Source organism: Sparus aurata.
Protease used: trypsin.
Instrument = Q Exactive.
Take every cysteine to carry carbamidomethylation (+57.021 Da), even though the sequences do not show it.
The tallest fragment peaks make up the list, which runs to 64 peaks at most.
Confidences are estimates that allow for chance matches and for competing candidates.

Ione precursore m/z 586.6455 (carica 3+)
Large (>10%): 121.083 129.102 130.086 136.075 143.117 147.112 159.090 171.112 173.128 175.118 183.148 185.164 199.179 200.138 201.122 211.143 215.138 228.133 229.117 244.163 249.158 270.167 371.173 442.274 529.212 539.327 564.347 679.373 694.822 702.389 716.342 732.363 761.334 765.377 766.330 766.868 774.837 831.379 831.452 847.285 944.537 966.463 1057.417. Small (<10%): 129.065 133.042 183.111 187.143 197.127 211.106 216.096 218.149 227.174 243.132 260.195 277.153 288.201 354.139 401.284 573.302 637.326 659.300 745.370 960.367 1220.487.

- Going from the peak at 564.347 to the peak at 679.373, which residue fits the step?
  Gap: 115.026 | Match: aspartate (D) | Residue mass: 115.027

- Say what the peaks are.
  y1+: 175.118
y2+: 288.201
y3+: 401.284
y4+: 564.347
y5+: 679.373
b2+: 171.112
b6+: 637.326
b9+: 966.463
a2+: 143.117
int DTH: 354.139
imm. Y: 136.075

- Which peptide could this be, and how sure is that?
  GLDTHITNNLDYLIR, 99%

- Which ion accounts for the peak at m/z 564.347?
  Assignment for m/z 564.347: y4+, i.e. the last 4 residues (YLIR), charge 1+.

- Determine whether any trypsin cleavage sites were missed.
  No site was missed.

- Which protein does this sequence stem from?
  Tubulin tyrosine ligase-like family, member 12 (TTLL12, A0A671VTM9), residues 378 to 392.